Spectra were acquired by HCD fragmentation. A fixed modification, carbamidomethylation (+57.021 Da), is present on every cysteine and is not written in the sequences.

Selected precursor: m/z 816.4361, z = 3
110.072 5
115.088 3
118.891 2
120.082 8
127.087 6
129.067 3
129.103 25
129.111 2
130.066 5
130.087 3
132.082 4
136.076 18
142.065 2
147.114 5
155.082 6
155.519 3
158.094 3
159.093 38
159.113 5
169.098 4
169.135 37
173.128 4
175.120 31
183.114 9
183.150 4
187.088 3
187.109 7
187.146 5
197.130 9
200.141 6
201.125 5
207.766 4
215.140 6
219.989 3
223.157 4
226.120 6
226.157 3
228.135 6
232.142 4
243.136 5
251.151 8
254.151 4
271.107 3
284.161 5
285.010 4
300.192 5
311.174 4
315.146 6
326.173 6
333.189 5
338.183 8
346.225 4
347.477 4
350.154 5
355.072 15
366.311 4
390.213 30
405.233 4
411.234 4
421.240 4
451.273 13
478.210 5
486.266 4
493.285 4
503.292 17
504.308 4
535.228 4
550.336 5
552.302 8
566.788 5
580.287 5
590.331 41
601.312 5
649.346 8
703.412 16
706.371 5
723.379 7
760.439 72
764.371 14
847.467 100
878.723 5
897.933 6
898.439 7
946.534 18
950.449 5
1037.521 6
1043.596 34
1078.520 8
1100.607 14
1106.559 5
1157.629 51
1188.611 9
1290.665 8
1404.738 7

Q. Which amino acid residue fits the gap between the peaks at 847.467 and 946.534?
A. A difference of 99.067 is observed; it matches valine (V), residue mass 99.068.

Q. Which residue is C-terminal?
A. Arginine (R)

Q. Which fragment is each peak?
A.
175.120	y1
232.142	y2
333.189	y3
390.213	y4
503.292	y5
590.331	y6
703.412	y7
760.439	y8
847.467	y9
946.534	y10
1043.596	y11
1100.607	y12
1157.629	y13
601.312	b5
764.371	b6
950.449	b7
1078.520	b8
1290.665	b10
158.094	y1-NH3
486.266	y5-NH3
580.287	b9-H2O 2+
127.087	internal GP-CO
155.082	internal GP
159.113	internal VS-CO
169.098	internal VS-H2O
169.135	internal PV-CO
173.128	internal LS-CO
183.114	internal LS-H2O
187.109	internal VS
197.130	internal PV
200.141	internal QV-CO
201.125	internal LS
228.135	internal QV
254.151	internal GPV
284.161	internal PVS
311.174	internal GGPV
315.146	internal WQ
350.154	internal YW
478.210	internal QYW
535.228	internal WGQY
136.076	immonium Y
159.093	immonium W

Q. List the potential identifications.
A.
1. KTWGQYWQVLGGPVSGLSIGTGR (0.99)

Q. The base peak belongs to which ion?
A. m/z 847.467 represents y9, namely the last 9 residues (SGLSIGTGR), charge 1+.

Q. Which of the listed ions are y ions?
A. y1, y2, y3, y4, y5, y6, y7, y8, y9, y10, y11, y12 and y13.